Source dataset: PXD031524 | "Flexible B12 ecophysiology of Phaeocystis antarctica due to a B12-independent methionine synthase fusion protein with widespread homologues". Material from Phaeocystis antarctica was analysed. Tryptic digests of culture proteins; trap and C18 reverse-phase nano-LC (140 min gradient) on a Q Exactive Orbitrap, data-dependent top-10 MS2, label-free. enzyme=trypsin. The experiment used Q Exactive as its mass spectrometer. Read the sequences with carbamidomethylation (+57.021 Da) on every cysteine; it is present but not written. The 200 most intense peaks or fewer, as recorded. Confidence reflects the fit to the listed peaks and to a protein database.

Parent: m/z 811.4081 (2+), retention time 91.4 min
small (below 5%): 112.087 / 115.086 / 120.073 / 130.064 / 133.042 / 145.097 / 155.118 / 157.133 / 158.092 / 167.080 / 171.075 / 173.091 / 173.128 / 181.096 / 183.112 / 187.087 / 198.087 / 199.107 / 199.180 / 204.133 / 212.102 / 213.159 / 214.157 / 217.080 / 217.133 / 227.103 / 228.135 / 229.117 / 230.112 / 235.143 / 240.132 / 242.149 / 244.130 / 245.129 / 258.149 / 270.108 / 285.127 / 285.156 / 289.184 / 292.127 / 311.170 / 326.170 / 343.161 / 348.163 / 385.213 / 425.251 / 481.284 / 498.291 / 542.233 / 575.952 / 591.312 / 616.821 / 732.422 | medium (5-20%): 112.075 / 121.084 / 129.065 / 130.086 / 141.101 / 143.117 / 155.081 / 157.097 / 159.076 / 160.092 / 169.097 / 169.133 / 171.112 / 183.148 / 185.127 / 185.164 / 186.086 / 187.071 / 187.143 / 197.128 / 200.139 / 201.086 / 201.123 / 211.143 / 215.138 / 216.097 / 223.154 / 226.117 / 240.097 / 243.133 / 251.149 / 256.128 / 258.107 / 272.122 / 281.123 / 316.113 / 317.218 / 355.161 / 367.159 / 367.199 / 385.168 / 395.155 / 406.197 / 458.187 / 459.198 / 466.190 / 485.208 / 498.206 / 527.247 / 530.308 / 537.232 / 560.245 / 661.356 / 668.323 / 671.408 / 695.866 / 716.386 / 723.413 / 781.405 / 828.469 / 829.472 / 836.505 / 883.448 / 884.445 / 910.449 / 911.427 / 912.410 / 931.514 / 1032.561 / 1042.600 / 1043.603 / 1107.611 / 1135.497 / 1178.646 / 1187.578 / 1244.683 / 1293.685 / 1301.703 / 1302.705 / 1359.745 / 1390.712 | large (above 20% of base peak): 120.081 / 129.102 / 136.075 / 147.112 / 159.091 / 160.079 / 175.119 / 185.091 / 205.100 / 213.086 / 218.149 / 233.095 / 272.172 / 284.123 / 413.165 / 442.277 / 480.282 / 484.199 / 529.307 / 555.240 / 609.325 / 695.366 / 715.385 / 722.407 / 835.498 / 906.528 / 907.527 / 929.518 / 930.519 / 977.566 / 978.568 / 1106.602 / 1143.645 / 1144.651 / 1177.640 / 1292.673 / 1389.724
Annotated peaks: 284.123 [internal PDA] | 136.075 [Y immonium] | 906.528 [y8] | 977.566 [y9] | 722.407 [y6] | 205.100 [a2] | 413.165 [internal PDAE] | 1177.640 [y11] | 1106.602 [y10] | 835.498 [y7] | 480.282 [y4] | 695.366 [y13 2+] | 1292.673 [y12] | 218.149 [y2] | 609.325 [y5] | 555.240 [internal PDAEAA] | 129.102 [y1-H2O] | 1389.724 [y13] | 147.112 [y1] | 233.095 [b2] | 978.568 [y9 M+1] | 907.527 [y8 M+1] | 317.218 [y3] | 272.122 [internal AEA] | 695.866 [y13 2+ M+1] | 1178.646 [y11 M+1] | 1293.685 [y12 M+1] | 836.505 [y7 M+1] | 130.086 [y1-NH3] | 406.197 [internal LEY] | 723.413 [y6 M+1] | 201.123 [y2-NH3] | 1107.611 [y10 M+1] | 200.139 [y2-H2O] | 498.206 [b5-H2O] | 316.113 [internal DAE] | 591.312 [y5-H2O] | 481.284 [y4 M+1] | 343.161 [internal AEAA] | 285.127 [internal PDA M+1]
Plausible peptides:
#1 MTPDAEAALLEYVAK, high
Modifications: none
Calculated monoisotopic mass: 1620.8069 Da
Bond coverage: 13 of 14
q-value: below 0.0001
Species: Phaeocystis antarctica